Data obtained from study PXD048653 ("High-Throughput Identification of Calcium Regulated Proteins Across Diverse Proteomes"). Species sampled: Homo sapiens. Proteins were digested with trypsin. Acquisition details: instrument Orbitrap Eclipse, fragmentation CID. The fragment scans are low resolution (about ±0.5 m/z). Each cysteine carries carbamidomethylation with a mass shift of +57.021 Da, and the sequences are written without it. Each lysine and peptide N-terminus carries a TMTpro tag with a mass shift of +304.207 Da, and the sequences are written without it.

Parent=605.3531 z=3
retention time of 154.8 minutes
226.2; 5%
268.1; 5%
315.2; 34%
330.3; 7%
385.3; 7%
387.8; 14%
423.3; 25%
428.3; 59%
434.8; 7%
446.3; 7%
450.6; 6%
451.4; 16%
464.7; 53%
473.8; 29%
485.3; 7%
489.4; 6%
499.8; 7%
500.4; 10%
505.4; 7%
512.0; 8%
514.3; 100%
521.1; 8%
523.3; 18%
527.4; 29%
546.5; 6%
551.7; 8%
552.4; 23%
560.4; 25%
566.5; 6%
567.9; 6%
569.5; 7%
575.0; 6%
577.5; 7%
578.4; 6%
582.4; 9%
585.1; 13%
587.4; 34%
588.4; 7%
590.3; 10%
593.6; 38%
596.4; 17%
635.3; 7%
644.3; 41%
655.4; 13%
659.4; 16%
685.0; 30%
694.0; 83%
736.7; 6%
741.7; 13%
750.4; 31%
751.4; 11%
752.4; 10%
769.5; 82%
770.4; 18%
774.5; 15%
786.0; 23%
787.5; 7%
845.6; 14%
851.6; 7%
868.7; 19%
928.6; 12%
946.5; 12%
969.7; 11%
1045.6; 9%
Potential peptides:
1. LAAVDATVNQVLAS(-h2o)R	very likely
Modifications: dehydration on S14 | Formula: C73[13C]7H137N21[15N]2O24 | Error: -0.4 ppm | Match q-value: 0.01 | Protein: Protein disulfide-isomerase A6 (PDIA6, Q15084) | Position in protein: 217-231 | Protein's organism: Homo sapiens | Residues the ladder does not order: L1-A2, S14-R15
Annotated peaks:
226.2: y2-H2O
315.2: y3
385.3: y7++
387.8: b5++
423.3: b6++
428.3: y4
434.8: y8++
464.7: b7-H2O++
473.8: b7++
485.3: y9++
489.4: b2
514.3: b8-H2O++
521.1: y10++
523.3: b8++
527.4: y5
560.4: b3
569.5: y11-H2O++
644.3: b10++
655.4: y6
659.4: b4
685.0: b11-H2O++
694.0: b11++
741.7: b12-H2O++
750.4: b12++
769.5: y7
770.4: y7 M+1
774.5: b5
786.0: b13++
845.6: b6
851.6: y8-NH3
868.7: y8
928.6: b7-H2O
946.5: b7
969.7: y9
1045.6: b8